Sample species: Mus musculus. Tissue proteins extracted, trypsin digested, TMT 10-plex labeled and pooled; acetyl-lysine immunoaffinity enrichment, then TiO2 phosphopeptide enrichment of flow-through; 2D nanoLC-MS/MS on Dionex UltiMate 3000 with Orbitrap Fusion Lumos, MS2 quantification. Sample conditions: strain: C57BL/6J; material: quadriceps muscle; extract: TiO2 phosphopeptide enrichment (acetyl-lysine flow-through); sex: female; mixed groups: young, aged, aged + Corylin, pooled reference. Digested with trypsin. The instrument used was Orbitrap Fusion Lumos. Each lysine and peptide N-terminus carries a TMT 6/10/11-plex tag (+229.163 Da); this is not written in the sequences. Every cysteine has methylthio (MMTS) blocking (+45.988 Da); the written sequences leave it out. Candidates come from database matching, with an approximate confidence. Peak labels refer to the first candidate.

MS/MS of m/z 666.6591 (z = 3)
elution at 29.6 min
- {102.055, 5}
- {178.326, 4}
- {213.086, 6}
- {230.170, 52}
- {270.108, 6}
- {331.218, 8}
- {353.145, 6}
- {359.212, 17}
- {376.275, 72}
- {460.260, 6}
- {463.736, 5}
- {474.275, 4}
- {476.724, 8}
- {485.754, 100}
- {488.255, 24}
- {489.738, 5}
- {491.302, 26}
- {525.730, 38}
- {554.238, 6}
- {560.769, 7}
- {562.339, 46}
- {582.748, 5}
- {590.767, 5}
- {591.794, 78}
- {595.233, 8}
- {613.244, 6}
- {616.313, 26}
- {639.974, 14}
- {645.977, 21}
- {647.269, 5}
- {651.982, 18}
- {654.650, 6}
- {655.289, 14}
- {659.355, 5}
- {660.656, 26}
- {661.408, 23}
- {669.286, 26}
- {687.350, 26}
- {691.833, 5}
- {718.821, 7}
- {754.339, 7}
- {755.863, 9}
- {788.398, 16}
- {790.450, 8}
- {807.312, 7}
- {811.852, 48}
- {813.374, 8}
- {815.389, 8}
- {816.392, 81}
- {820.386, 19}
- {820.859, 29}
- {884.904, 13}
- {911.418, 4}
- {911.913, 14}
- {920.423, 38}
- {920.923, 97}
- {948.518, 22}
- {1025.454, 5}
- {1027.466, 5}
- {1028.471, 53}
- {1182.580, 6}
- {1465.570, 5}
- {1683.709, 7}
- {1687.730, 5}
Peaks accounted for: none
Putative peptide: no reliable match